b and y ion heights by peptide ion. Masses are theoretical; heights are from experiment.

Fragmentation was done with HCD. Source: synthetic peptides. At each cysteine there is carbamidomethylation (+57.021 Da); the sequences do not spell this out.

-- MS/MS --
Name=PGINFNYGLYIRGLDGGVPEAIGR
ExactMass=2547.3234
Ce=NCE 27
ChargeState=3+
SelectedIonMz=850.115
#mass/charge, relative abundance, Ion
155.0815, 60, b2
175.1190, 34, y1
268.1656, 49, b3
321.6821, 11, y6^2
382.2085, 32, b4
416.2616, 14, y4
529.2769, 16, b5
642.3569, 41, y6
648.8546, 16, y13^2
704.8723, 9, b12^2
705.3966, 16, y14^2
786.9283, 33, y15^2
789.9250, 13, b14^2
843.4703, 31, y16^2
847.4385, 51, b15^2
855.4683, 63, y9
871.9810, 78, y17^2
953.5127, 56, y18^2
970.4952, 18, y10
976.4887, 22, b9
1002.5205, 21, b19^2
1010.5342, 100, y19^2
1084.0684, 51, y20^2
1141.0898, 71, y21^2
1197.6318, 20, y22^2
1226.1426, 24, y23^2

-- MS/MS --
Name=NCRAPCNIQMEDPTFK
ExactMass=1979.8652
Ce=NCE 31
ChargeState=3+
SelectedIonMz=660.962
#mass/charge, relative abundance, Ion
147.1128, 25, y1
294.1812, 21, y2
380.1549, 7, b6^2
437.1764, 27, b7^2
492.2816, 100, y4
493.7184, 28, b8^2
502.2191, 25, b4
607.3086, 22, y5
736.3512, 32, y6
759.3025, 13, b6
867.3917, 74, y7
873.3454, 83, b7
986.4295, 22, b8
995.4503, 51, y8

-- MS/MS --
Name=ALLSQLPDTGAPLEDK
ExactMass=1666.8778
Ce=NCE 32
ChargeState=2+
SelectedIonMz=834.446
#mass/charge, relative abundance, Ion
147.1128, 2, y1
185.1284, 21, b2
262.1397, 5, y2
298.2125, 15, b3
385.2445, 6, b4
391.1823, 5, y3
473.2298, 1, y9^2
504.2664, 2, y4
513.3031, 11, b5
521.7562, 4, y10^2
578.2982, 2, y11^2
601.3192, 59, y5
626.3872, 7, b6
672.3563, 5, y6
729.3777, 8, y7
830.4254, 17, y8
945.4524, 5, y9
1042.5051, 100, y10
1155.5892, 18, y11
1283.6478, 2, y12
1370.6798, 9, y13
1483.7639, 1, y14

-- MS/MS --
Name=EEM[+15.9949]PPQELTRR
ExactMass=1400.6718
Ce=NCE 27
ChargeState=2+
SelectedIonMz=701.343
#mass/charge, relative abundance, Ion
175.1190, 37, y1
259.0925, 7, b2
406.1279, 11, b3
498.7829, 100, y8^2
545.3518, 13, y4
572.3006, 81, y9^2
636.8219, 66, y10^2
857.3345, 5, b7
899.5057, 5, y7
996.5585, 13, y8
1227.5674, 14, b10

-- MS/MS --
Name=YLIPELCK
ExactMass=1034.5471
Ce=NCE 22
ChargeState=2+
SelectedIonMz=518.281
#mass/charge, relative abundance, Ion
147.1128, 1, y1
277.1547, 83, b2
307.1435, 1, y2
323.6651, 4, y5^2
380.2071, 12, y6^2
390.2387, 19, b3
420.2275, 1, y3
436.7491, 1, y7^2
549.2701, 1, y4
616.3341, 1, b5
646.3229, 100, y5
729.4182, 1, b6
759.4069, 35, y6
872.4910, 3, y7
889.4488, 1, b7

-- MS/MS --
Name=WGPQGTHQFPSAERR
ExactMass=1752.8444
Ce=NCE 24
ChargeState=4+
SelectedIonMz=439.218
#mass/charge, relative abundance, Ion
166.1137, 7, y2^2
175.1190, 6, y1
244.1080, 4, b2
358.1959, 6, y6^2
376.5284, 4, y9^3
429.2180, 9, y11^3
431.7301, 10, y7^2
471.9042, 2, y12^3
495.7594, 10, y8^2
504.2552, 64, y13^3
523.2623, 100, y14^3
564.2889, 11, y9^2
614.8127, 3, y10^2
643.3234, 19, y11^2
707.3527, 7, y12^2
715.3846, 3, y6

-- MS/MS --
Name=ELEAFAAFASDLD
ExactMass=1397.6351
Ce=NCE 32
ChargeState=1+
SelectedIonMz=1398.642
#mass/charge, relative abundance, Ion
243.1339, 62, b2
247.1288, 21, y2
372.1765, 76, b3
443.2137, 79, b4
449.1878, 12, y4
590.2820, 45, b5
661.3192, 100, b6
732.3563, 78, b7
879.4247, 22, b8

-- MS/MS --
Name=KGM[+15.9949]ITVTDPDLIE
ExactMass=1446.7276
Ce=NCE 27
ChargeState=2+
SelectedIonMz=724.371
#mass/charge, relative abundance, Ion
148.0604, 22, y1
261.1445, 74, y2
446.2432, 6, b4
480.2469, 4, b9^2
537.7604, 22, b10^2
547.2908, 5, b5
586.3083, 11, y5
594.3025, 44, b11^2
646.3593, 15, b6
650.8445, 16, b12^2
747.4069, 12, b7
862.4339, 56, b8
1074.5135, 98, b10
1187.5977, 100, b11
1300.6818, 4, b12

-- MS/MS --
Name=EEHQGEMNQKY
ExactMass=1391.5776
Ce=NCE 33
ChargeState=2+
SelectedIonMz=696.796
#mass/charge, relative abundance, Ion
182.0812, 13, y1
259.0925, 6, b2
310.1761, 87, y2
396.1514, 100, b3
438.2347, 12, y3
524.2100, 49, b4
542.2116, 12, b9^2
552.2776, 20, y4
567.7535, 67, y9^2
606.2591, 18, b10^2
632.2748, 6, y10^2
683.3181, 20, y5
710.2740, 77, b6
812.3607, 8, y6
841.3145, 55, b7
869.3822, 67, y7
955.3574, 73, b8
997.4407, 27, y8
1083.4160, 48, b9
1134.4996, 15, y9

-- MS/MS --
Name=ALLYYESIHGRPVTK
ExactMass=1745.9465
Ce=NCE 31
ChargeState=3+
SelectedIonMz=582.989
#mass/charge, relative abundance, Ion
147.1128, 3, y1
185.1284, 41, b2
248.1605, 5, y2
298.2125, 11, b3
397.7352, 7, y7^2
444.2816, 7, y4
454.2773, 3, y8^2
461.2758, 1, b4
497.7932, 14, y9^2
562.3146, 18, y10^2
600.3828, 2, y5
643.8462, 78, y11^2
657.4042, 23, y6
725.3779, 100, y12^2
781.9199, 92, y13^2
794.4631, 30, y7
838.4620, 3, y14^2
907.5472, 5, y8
994.5792, 11, y9
1123.6218, 7, y10
1286.6852, 5, y11

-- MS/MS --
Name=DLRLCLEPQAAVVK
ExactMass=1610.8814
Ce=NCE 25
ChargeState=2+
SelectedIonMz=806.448
#mass/charge, relative abundance, Ion
147.1128, 17, y1
229.1183, 1, b2
246.1812, 30, y2
345.2496, 10, y3
385.2194, 3, b3
416.2867, 6, y4
450.7340, 1, b7^2
487.3239, 4, y5
498.3035, 1, b4
499.2604, 1, b8^2
563.2897, 12, b9^2
598.8082, 44, b10^2
634.3268, 56, b11^2
658.3341, 2, b5
683.8610, 22, b12^2
692.3925, 2, y12^2
712.4352, 17, y7
733.3952, 5, b13^2
748.9345, 100, y13^2
771.4182, 4, b6
841.4778, 3, y8
900.4608, 27, b7
954.5618, 1, y9
997.5135, 1, b8
1114.5925, 1, y10
1125.5721, 3, b9
1196.6093, 4, b10
1227.6765, 2, y11
1267.6464, 13, b11
1366.7147, 20, b12
1465.7832, 10, b13

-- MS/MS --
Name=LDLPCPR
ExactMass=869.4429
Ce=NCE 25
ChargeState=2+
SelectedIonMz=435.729
#mass/charge, relative abundance, Ion
175.1190, 1, y1
229.1183, 25, b2
265.1312, 22, y4^2
272.1717, 4, y2
321.6732, 18, y5^2
342.2024, 4, b3
432.2024, 7, y3
529.2551, 100, y4
642.3392, 23, y5
757.3661, 18, y6

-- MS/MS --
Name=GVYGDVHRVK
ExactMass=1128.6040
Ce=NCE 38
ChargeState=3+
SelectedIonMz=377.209
#mass/charge, relative abundance, Ion
147.1128, 15, y1
157.0972, 20, b2
246.1812, 7, y2
270.1743, 45, y4^2
319.7085, 27, y5^2
364.6718, 3, b7^2
377.2219, 9, y6^2
402.2823, 47, y3
405.7327, 21, y7^2
487.2643, 5, y8^2
539.3412, 100, y4
638.4097, 55, y5
728.3362, 5, b7
753.4366, 21, y6
810.4581, 51, y7